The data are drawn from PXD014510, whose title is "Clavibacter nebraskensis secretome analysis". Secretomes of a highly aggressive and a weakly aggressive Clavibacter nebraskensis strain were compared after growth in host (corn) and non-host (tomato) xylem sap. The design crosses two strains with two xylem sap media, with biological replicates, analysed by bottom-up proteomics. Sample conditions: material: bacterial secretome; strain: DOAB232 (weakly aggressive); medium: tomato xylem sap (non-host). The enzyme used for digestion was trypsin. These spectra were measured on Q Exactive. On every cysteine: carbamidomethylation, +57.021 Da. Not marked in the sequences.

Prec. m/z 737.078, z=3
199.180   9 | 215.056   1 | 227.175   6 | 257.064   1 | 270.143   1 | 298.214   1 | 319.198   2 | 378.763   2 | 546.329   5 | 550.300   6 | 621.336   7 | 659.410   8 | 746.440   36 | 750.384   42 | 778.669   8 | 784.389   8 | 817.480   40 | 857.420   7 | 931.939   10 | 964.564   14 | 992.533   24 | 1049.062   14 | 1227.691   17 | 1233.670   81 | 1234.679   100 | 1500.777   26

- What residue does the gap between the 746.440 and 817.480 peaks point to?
  The gap is 71.040, which matches alanine (A), residue mass 71.037.

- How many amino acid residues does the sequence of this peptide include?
  Residue count: 21.

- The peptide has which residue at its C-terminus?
  K = lysine.

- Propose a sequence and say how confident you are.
    ILAELAVHEPATFASLVQTAK (secure)

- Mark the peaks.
  319.198: y3, 546.329: y5, 659.410: y6, 746.440: y7, 817.480: y8, 964.564: y9, 1233.670: y12, 750.384: y14++, 227.175: b2, 298.214: b3, 1227.691: b12-H2O, 199.180: a2, 270.143: int PAT, 1234.679: y12 iso1

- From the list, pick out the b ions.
  b2 and b3.

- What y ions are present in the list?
  y3, y5, y6, y7, y8, y9, y12 and y14.

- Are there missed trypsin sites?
  No, none.

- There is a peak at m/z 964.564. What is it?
  What appears at m/z 964.564 is y9, namely the last 9 residues (FASLVQTAK), charge 1+.